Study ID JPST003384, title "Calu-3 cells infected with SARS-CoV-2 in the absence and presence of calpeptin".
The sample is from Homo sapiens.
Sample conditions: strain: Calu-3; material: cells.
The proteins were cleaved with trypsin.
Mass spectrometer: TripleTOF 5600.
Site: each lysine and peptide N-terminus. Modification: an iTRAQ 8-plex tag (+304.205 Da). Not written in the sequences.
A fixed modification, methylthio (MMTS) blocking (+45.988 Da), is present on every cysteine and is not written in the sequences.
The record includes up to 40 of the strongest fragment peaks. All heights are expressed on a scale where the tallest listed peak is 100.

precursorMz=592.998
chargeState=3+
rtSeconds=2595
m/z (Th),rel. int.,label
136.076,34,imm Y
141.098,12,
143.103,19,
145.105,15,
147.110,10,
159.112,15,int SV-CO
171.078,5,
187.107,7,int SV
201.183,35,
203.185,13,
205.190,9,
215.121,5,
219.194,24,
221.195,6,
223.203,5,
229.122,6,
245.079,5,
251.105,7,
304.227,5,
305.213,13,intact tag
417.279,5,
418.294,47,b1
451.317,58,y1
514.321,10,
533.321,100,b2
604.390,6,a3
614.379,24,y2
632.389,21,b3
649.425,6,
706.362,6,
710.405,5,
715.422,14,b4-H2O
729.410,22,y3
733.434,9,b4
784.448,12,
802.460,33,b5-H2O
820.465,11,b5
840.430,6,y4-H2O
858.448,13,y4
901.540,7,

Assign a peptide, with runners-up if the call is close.
LDVTSVEDYK (99%)

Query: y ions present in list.
y1, y2, y3 and y4.